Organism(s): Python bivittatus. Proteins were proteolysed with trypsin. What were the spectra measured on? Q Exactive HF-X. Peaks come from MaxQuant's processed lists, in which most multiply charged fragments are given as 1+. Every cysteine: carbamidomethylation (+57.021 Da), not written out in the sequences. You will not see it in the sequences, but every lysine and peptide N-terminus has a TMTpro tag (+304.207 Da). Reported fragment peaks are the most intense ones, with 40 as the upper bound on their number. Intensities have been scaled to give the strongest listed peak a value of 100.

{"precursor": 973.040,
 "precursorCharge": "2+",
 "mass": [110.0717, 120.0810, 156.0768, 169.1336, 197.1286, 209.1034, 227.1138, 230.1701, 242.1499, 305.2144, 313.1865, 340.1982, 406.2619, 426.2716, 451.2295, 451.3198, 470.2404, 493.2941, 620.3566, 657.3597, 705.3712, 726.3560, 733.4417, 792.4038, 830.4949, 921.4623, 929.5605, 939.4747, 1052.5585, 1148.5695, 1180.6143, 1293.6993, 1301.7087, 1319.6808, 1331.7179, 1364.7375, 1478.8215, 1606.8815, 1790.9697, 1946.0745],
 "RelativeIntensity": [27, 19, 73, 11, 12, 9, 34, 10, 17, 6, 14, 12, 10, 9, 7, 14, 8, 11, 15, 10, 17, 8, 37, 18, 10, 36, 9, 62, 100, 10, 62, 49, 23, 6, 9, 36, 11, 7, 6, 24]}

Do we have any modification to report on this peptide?
No, there is none to report.

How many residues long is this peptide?
Residue count: 15.

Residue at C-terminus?
Histidine, i.e. H.

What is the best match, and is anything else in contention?
TSPDSFIQIALQLAH - very strong

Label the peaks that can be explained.
156.0768 = y1, 227.1138 = y2, 340.1982 = y3, 406.2619 = b1, 493.2941 = b2, 705.3712 = b4, 792.4038 = b5, 939.4747 = b6, 1052.5585 = b7, 1180.6143 = b8, 1293.6993 = b9, 1364.7375 = b10, 209.1034 = y2-H2O, 451.2295 = y4-NH3, 921.4623 = b6-H2O, 242.1499 = internal-IQ, 313.1865 = internal-QIA, 426.2716 = internal-IQIA, 110.0717 = immonium H, 120.0810 = immonium F, 305.2144 = intact tag